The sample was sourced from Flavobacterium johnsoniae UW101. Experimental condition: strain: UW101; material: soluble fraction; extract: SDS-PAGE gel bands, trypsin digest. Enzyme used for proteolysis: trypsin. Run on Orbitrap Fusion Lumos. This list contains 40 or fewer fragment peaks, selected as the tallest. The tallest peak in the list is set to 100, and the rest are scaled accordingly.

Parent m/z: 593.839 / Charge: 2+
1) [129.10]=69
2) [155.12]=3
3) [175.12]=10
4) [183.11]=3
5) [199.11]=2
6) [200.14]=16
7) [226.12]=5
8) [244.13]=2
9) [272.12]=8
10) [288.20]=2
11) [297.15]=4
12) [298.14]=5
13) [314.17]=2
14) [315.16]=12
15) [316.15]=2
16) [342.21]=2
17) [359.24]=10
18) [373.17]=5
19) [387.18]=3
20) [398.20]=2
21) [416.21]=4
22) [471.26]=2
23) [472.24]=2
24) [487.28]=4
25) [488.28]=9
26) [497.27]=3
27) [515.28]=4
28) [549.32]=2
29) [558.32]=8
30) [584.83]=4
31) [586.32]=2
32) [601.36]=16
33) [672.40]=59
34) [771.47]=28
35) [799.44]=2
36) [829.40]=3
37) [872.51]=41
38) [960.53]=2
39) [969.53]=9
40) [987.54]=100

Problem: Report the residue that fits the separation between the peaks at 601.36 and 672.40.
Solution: A gap of 71.04 fits alanine (A), residue mass 71.04.

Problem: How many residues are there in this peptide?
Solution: Peptide length = 11 residues.

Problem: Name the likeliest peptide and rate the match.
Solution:
  AKDTVALEALR [0.99]

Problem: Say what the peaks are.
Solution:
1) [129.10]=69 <?>
2) [155.12]=3 <?>
3) [175.12]=10 <y(1)>
4) [183.11]=3 <b(2)-17>
5) [199.11]=2 <?>
6) [200.14]=16 <b(2)>
7) [226.12]=5 <?>
8) [244.13]=2 <internal KD>
9) [272.12]=8 <?>
10) [288.20]=2 <y(2)>
11) [297.15]=4 <b(3)-18>
12) [298.14]=5 <b(3)-17>
13) [314.17]=2 <internal ALE>
14) [315.16]=12 <b(3)>
15) [316.15]=2 <internal DTV>
16) [342.21]=2 <y(3)-17>
17) [359.24]=10 <y(3)>
18) [373.17]=5 <?>
19) [387.18]=3 <internal DTVA>
20) [398.20]=2 <b(4)-18>
21) [416.21]=4 <b(4)>
22) [471.26]=2 <?>
23) [472.24]=2 <?>
24) [487.28]=4 <a(5)>
25) [488.28]=9 <y(4)>
26) [497.27]=3 <b(5)-18>
27) [515.28]=4 <b(5)>
28) [549.32]=2 <y(10)-18^2+>
29) [558.32]=8 <y(10)^2+>
30) [584.83]=4 <precursor-18^2+>
31) [586.32]=2 <b(6)>
32) [601.36]=16 <y(5)>
33) [672.40]=59 <y(6)>
34) [771.47]=28 <y(7)>
35) [799.44]=2 <?>
36) [829.40]=3 <?>
37) [872.51]=41 <y(8)>
38) [960.53]=2 <?>
39) [969.53]=9 <y(9)-18>
40) [987.54]=100 <y(9)>

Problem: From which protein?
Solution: GatB/Yqey domain protein (Fjoh_1815, A5FIX2), residues 17 to 27.

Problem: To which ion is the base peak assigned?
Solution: That peak, m/z 987.54, is y(9): the last 9 residues (DTVALEALR), charge 1+.

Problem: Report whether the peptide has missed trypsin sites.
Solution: The chain stayed uncut after K2, which makes 1.

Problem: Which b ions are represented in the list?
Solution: b2, b3, b4, b5 and b6.